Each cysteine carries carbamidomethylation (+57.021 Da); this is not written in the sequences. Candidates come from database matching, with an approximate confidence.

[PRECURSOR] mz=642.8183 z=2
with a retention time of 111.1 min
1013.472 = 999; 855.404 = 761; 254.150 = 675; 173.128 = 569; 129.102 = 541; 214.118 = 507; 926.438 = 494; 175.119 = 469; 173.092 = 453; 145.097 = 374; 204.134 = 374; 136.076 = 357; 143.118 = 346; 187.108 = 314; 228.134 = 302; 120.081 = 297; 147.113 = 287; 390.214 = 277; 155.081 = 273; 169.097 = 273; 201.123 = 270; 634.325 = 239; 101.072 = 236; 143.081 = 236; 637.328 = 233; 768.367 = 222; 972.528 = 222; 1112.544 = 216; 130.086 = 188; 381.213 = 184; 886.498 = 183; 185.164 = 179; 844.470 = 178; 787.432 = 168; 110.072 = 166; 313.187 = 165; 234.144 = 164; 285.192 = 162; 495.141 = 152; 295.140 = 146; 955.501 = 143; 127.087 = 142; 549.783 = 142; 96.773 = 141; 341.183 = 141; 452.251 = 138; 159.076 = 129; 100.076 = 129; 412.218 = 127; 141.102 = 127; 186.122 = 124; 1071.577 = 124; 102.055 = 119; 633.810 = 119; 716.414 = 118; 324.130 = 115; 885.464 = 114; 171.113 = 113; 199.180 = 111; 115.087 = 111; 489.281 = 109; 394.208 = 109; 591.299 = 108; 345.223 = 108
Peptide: ATVSASMNAAFSK
How sure: near certain, 99%
Not ruled out: -
PTMs: none; Molecular formula: C54H89N15O19S; Backbone bonds with an ion: 10 of 12; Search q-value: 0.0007; Measured neutral mass: 1283.622 Da; Stretches of unproven order: A1-T2, N8-A9
Matched peaks: immonium F at 120.08 | y1-18 at 129.10 | y1-17 at 130.09 | a2 at 145.10 | y1 at 147.11 | b2-18 at 155.08 | internal-SA at 159.08 | internal-VS-18 at 169.10 | b2 at 173.09 | internal-TV-28 at 173.13 | internal-VS at 187.11 | internal-TV at 201.12 | y2 at 234.14 | b3-18 at 254.15 | b4-18 at 341.18 | y3 at 381.21 | b5-18 at 412.22 | y4 at 452.25 | parent-18^2 at 633.81 | y6 at 637.33 | y7 at 768.37 | y8 at 855.40 | y9 at 926.44 | y10 at 1013.47 | y11 at 1112.54
Probably co-isolated: AAAVQQVQVWGK [z=2] - b2 at 143.08 | y2 at 204.13 | b3 at 214.12 | b4 at 313.19 | y3 at 390.21 | y4 at 489.28 | y6 at 716.41 | y7 at 844.47 | y8 at 972.53

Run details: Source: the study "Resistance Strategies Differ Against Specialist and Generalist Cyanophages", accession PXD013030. Experimental condition: organism: Synechococcus; treatment: cyanophage infection. Digest: trypsin. MS/MS on Q Exactive, fragmentation by HCD.